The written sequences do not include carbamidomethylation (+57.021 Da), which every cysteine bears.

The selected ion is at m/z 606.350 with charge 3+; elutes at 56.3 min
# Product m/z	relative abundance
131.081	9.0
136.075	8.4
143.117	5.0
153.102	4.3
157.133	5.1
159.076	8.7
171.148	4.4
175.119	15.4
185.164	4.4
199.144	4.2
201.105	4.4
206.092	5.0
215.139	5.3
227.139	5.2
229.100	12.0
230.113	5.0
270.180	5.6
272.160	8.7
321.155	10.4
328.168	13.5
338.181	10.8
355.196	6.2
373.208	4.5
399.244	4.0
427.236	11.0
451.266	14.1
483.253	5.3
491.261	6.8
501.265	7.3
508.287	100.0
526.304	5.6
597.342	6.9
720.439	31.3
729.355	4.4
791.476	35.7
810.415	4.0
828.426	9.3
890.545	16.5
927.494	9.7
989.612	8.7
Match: SAITQPMVVVAIVGLYR, probability 99%
PTMs: none
Chemical formula: C83H141N21O22S
Matched intensity: 93%
Backbone bonds with an ion: 13 of 16
Source protein: Guanylate-binding protein 1 (GBP1, P32455)
Species: Homo sapiens
Precursor neutral mass: 1816.028 Da
Order not fixed by the main ion series: S1-A2, P6-M7, I12-V13
Explained peaks: [(131.081, "a2"), (136.075, "Y immonium"), (159.076, "b2"), (171.148, "internal VV-CO"), (175.119, "y1"), (199.144, "internal VV"), (201.105, "internal PM-CO"), (215.139, "internal IT"), (229.100, "internal PM"), (230.113, "internal TQ"), (270.180, "internal VVA"), (272.160, "b3"), (321.155, "y2-NH3"), (328.168, "internal PMV"), (338.181, "y2"), (355.196, "b4-H2O"), (373.208, "b4"), (427.236, "internal PMVV"), (451.266, "y3"), (483.253, "b5-H2O"), (491.261, "y4-NH3"), (501.265, "b5"), (508.287, "y4"), (526.304, "internal PMVVV"), (597.342, "internal PMVVVA"), (720.439, "y6"), (729.355, "b7"), (791.476, "y7"), (810.415, "b8-H2O"), (828.426, "b8"), (890.545, "y8"), (927.494, "b9"), (989.612, "y9")]

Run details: The sample under study is from Homo sapiens. The method of fragmentation was HCD.